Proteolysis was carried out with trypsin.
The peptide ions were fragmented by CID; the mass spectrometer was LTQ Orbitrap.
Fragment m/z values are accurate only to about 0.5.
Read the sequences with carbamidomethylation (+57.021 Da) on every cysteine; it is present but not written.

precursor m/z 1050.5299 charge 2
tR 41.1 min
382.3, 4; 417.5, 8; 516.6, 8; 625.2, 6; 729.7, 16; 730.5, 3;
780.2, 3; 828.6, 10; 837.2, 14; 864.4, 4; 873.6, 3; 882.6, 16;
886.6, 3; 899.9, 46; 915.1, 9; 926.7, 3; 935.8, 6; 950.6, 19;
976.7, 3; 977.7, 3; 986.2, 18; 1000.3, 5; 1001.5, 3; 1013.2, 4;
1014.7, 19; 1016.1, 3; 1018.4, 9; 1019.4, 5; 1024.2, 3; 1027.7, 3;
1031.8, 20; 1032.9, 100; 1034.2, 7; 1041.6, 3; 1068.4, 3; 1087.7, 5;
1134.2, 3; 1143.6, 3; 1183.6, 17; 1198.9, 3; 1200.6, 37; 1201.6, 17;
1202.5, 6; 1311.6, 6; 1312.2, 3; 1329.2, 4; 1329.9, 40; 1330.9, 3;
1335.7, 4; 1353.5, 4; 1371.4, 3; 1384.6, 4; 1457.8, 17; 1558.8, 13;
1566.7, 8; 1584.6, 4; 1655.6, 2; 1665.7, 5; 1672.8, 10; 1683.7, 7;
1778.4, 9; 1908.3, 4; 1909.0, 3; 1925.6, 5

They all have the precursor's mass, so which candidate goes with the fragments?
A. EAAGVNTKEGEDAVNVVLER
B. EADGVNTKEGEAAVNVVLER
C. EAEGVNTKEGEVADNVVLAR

It's A: EAAGVNTKEGEDAVNVVLER.

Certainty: 99%
Fragment matches: y3 417.5; y4 516.6; b7-H2O 625.2; y13^2 or y6 729.7; y14^2 780.2; y7 828.6; y15^2 837.2; b9-H2O or y8-NH3 882.6; y16^2 886.6; y8 899.9; y17^2 915.1; y18^2 950.6; y19^2 986.2; y9 1014.7; p-H2O^2 1041.6; b11-H2O 1068.4; y10 1143.6; b12-H2O or y11-NH3 1183.6; y11 1200.6; y12-H2O 1311.6; y12 1329.9; y12 isotope 1330.9; y13 1457.8; y14 1558.8; b16-H2O 1566.7; b17-H2O 1665.7; y15 1672.8; b19-NH3 1909.0